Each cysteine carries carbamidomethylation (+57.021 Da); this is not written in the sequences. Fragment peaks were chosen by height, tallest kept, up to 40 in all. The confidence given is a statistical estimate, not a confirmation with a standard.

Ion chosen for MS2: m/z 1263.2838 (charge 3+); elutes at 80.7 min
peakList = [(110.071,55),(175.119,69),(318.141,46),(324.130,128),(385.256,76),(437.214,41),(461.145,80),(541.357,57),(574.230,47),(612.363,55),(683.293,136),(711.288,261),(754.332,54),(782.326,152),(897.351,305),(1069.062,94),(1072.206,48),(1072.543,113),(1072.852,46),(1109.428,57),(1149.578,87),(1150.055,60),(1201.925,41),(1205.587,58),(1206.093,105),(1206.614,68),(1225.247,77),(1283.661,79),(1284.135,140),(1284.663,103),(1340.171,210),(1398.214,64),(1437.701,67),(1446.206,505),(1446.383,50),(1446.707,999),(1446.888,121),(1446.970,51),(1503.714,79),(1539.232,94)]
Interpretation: DAGGCLHADPDLGVLCPTGCQLQEALLQQERPIR
Confidence: 90%
Not ruled out: none found
PTMs: only the fixed ones
Monoisotopic mass: 3786.8240 Da
Precursor error: +1.5 ppm
Explained intensity: 35%
Organism: Homo sapiens
Residues whose order the peaks leave open: D1-C5, P10-D11, G13-C16, P17-E24, A25-E30, P32-I33
Peak identities:
y1: 175.119
y3: 385.256
y4: 541.357
y10 2+: 612.363
y18 2+: 1069.062
y22 2+: 1283.661
b5: 461.145
b6: 574.230
b7: 711.288
b8: 782.326
b9: 897.351
b11: 1109.428
a7: 683.293
a8: 754.332
int HAD: 324.130
int LHAD: 437.214
H immonium: 110.071

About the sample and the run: The sample comes from Homo sapiens. Conditions of this sample: clinical group: histologically normal; time: fetal; material: placenta; extract: basic reversed-phase peptide fractionation; method: basic reversed-phase fractionation, LTQ Orbitrap Elite; fraction: 18. The spectra were recorded with HCD fragmentation.